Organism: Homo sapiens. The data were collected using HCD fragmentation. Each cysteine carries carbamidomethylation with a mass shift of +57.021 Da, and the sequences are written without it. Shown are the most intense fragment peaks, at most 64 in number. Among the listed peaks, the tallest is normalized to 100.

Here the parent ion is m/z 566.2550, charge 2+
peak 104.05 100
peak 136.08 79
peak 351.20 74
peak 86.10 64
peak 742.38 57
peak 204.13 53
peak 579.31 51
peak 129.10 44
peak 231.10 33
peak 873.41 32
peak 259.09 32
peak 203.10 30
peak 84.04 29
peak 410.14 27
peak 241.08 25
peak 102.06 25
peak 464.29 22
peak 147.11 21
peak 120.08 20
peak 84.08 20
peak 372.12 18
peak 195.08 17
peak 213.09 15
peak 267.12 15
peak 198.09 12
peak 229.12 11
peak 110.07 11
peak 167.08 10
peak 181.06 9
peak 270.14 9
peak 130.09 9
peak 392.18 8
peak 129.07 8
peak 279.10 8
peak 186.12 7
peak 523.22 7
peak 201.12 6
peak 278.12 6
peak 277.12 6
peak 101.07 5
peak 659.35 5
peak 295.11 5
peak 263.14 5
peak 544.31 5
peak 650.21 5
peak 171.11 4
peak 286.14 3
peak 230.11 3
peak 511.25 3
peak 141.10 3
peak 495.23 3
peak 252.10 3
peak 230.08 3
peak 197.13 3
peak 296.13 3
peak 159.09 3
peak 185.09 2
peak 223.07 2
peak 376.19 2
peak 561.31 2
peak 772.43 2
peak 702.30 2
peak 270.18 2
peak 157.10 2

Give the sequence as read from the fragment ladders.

At charge 2+, a precursor m/z of 566.2550 gives a neutral mass of 1130.495 Da.

y fragments, read from the C-terminus, starting with one water and one proton (19.018):
y1 147.11: +128.09 = K
y2 204.13: +57.02 = G
y3 351.20: +147.07 = F
y4 464.29: +113.09 = L/I
y5 579.31: +115.02 = D
y6 742.38: +163.07 = Y
y7 873.41: +131.03 = M
From: last y ion; to: whole peptide (MH+); difference: 258.09 = tentatively E + E

Together the steps give (258.09 Da)MYDLFGK, with each open stretch written as its mass. I and L are not distinguished.

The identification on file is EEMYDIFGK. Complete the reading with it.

EE accounts for the 258.09 gap (calc. 258.085).
The whole peptide comes to 1130.495 Da, against 1130.495 measured.

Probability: 0.99
Assigned peaks: 84.04 -> immonium E-H2O, 84.08 -> immonium K-NH3, 86.10 -> immonium L/I, 102.06 -> a1, 104.05 -> immonium M, 120.08 -> immonium F, 129.10 -> y1-H2O, 130.09 -> y1-NH3, 136.08 -> immonium Y, 147.11 -> y1, 186.12 -> y2-H2O, 201.12 -> int. DI-CO, 204.13 -> y2, 229.12 -> int. DI, 231.10 -> a2, 241.08 -> b2-H2O, 259.09 -> b2, 267.12 -> int. MY-CO, 279.10 -> int. YD, 295.11 -> int. MY, 351.20 -> y3, 372.12 -> b3-H2O, 392.18 -> int. YDI, 410.14 -> int. MYD, 464.29 -> y4, 523.22 -> int. MYDI, 579.31 -> y5, 650.21 -> b5-H2O, 742.38 -> y6, 873.41 -> y7